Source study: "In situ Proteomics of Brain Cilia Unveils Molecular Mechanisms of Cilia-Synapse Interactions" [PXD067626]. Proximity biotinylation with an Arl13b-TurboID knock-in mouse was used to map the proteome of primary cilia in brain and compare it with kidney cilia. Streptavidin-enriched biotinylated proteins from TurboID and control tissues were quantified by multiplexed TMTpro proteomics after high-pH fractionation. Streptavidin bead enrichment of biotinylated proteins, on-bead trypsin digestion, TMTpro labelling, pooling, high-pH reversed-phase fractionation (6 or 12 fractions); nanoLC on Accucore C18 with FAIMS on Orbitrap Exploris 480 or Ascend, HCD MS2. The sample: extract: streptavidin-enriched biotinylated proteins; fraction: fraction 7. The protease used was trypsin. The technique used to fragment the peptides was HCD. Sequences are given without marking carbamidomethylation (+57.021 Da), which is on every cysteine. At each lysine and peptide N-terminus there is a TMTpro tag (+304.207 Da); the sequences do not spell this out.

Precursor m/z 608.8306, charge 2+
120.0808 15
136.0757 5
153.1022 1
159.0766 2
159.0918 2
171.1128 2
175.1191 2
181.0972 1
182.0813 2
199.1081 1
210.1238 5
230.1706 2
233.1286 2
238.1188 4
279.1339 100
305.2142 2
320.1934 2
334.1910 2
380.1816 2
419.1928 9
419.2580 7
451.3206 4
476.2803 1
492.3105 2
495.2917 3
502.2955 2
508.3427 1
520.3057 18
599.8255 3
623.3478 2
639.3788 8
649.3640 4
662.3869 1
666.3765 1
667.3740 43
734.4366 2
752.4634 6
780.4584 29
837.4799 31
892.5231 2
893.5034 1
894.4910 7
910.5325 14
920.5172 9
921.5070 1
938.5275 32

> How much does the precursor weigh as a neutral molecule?
1215.647 Da [(m/z − 1.00728) × 2].

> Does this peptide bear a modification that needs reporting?
None to report.

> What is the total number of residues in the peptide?
Residue count: 8.

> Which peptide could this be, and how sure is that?
- NTFIGTPY, 0.99

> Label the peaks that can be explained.
279.1339 = y2, 667.3740 = b3, 938.5275 = b6, 837.4799 = b5, 780.4584 = b4, 520.3057 = b2, 120.0808 = imm F, 910.5325 = a6, 419.1928 = y4-H2O, 920.5172 = b6-H2O, 639.3788 = a3, 419.2580 = b1, 752.4634 = a4, 136.0757 = imm Y, 649.3640 = b3-H2O, 599.8255 = parent-H2O^2, 305.2142 = intact tag, 182.0813 = y1, 502.2955 = b2-H2O, 380.1816 = y3, 492.3105 = a2, 171.1128 = internal-IG, 159.0766 = internal-GT, 181.0972 = internal-TP-H2O, 921.5070 = b6-NH3, 199.1081 = internal-TP